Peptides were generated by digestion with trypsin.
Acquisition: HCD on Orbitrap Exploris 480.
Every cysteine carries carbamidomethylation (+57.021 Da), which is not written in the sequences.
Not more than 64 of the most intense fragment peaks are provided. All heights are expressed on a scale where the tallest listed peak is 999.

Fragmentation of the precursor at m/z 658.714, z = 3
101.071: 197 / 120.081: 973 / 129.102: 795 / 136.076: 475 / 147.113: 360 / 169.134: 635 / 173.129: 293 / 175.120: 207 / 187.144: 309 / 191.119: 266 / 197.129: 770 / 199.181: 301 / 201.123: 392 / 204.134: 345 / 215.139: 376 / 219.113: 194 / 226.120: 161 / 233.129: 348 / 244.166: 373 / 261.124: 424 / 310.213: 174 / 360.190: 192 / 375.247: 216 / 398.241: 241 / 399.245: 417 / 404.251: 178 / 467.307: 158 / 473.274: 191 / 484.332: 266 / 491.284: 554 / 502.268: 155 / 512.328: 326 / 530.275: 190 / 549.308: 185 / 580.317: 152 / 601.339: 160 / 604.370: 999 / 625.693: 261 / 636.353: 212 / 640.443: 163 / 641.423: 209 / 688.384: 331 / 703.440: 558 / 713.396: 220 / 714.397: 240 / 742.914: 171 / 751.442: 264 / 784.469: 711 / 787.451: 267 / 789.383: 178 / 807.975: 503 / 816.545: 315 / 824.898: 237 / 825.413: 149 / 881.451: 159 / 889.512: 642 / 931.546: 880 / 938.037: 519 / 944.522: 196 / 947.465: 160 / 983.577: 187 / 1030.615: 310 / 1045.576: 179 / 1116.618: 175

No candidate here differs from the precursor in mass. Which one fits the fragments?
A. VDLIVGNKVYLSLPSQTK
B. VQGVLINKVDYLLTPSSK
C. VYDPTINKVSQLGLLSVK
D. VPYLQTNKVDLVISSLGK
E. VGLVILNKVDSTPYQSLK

Option D, VPYLQTNKVDLVISSLGK. Ion types: b and y; matched: 2 for A, 2 for B, 2 for C, 18 for D and 2 for E.

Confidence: very strong
Explained peaks: 101.071 immonium Q | 129.102 y1-H2O | 136.076 immonium Y | 147.113 y1 | 169.134 a2 | 173.129 internal IS-CO | 197.129 b2 | 201.123 internal IS | 204.134 y2 | 233.129 internal PY-CO | 261.124 internal PY | 360.190 b3 | 404.251 y4 | 473.274 b4 | 491.284 y5 | 502.268 internal PYLQ | 601.339 b5 | 604.370 y6 | 625.693 y17+++ | 636.353 b11++ | 703.440 y7 | 742.914 y14-NH3++ | 751.442 y14++ | 807.975 y15++ | 889.512 y16++ | 931.546 y9 | 938.037 y17++ | 944.522 b8 | 1030.615 y10